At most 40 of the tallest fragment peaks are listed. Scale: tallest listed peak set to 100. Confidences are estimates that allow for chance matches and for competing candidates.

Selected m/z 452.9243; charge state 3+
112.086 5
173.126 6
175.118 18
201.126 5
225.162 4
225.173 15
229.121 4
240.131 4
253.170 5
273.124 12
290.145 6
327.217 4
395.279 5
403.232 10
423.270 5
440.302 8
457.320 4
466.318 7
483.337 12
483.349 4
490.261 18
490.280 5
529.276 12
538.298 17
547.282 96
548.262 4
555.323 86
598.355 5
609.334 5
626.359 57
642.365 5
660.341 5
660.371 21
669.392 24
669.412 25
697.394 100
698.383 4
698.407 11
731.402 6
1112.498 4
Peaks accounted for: {"y(1)+ +R": 175.118, "y(2)+ +D": 290.145, "y(3)+ +I": 403.232, "y(4)+ +S": 490.261, "y(5)+ +G": 547.282, "y(6)+ +L": 660.371, "y(7)+ +A": 731.402, "b(3)+ +RLG": 327.217, "b(4)+ +L": 440.302, "b(5)+ +D": 555.323, "b(6)+ +A": 626.359, "b(7)+ +A": 697.394, "y(2)-NH3+": 273.124, "y(5)-H2O+": 529.276, "y(6)-H2O+": 642.365, "b(2)-NH3+": 253.170, "b(4)-NH3+": 423.270, "b(5)-NH3+": 538.298, "b(6)-NH3+": 609.334, "imm. R-NH3": 112.086}
Ranked matches:
* RLGLDAALGSIDR 99%
PTMs: none
Molecular formula: C57H101N19O19
Theoretical neutral mass: 1355.7521 Da
Intensity explained: 76%
Bond coverage: 10 of 12
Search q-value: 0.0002
Stretches of unproven order: R1-G3

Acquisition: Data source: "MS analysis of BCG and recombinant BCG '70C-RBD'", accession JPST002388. Sample conditions: organism: Mycobacterium bovis BCG; medium: Sauton medium; extract: SDS-PAGE gel band, in-gel trypsin digest. The sample was digested using trypsin. Instrument: TripleTOF 5600.